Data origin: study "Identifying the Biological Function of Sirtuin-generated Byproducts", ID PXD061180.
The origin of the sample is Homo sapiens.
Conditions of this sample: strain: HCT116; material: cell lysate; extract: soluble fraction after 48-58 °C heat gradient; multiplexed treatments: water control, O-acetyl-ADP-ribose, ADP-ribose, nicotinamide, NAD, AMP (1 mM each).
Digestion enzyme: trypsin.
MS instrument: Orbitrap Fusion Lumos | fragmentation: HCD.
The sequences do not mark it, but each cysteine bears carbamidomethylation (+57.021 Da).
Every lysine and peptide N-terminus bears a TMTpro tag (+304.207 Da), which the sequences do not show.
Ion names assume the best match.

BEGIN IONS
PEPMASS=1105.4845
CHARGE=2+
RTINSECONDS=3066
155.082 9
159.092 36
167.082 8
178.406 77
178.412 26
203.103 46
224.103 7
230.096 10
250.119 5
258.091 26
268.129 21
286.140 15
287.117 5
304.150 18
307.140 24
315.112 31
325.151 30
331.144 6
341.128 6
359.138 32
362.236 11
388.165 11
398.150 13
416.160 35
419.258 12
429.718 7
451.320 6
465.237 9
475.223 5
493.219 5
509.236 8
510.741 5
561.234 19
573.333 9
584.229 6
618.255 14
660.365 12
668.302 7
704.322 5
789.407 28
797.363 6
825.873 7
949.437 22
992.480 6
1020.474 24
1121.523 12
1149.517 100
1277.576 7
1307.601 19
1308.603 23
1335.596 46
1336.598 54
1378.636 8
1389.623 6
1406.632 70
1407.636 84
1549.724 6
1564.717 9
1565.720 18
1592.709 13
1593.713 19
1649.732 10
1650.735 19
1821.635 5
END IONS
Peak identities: 155.08 GP internal, 159.09 Imm-W, 203.10 y2, 230.10 PC-CO internal, 258.09 PC internal, 286.14 y3-H2O, 304.15 y3, 315.11 GPC internal, 341.13 PCT-H2O internal, 359.14 PCT internal, 362.24 b1, 416.16 GPCT internal, 419.26 b2, 561.23 y5, 573.33 b4, 618.26 y6, 660.37 b5, 789.41 b6, 949.44 b7, 992.48 a8, 1020.47 b8, 1121.52 a9, 1149.52 b9, 1307.60 a10, 1308.60 a10 13C, 1335.60 b10, 1336.60 b10 13C, 1378.64 a11, 1406.63 b11, 1407.64 b11 13C, 1564.72 a12, 1592.71 b12, 1593.71 b12 13C, 1649.73 b13, 1650.74 b13 13C
Likeliest peptide: GGPGSECAEWAWGPCTPS
Assignment confidence: very high, 99%
Alternatives: nothing close
Mods: only the fixed ones
Chemical formula: C89[13C]7H137N23[15N]2O31S2
Precursor error: +0.7 ppm
Bond coverage: 14 of 17
Peptide ends: one end was not made by the enzyme
Order taken from the database: P3-G4, P14-C15, P17-S18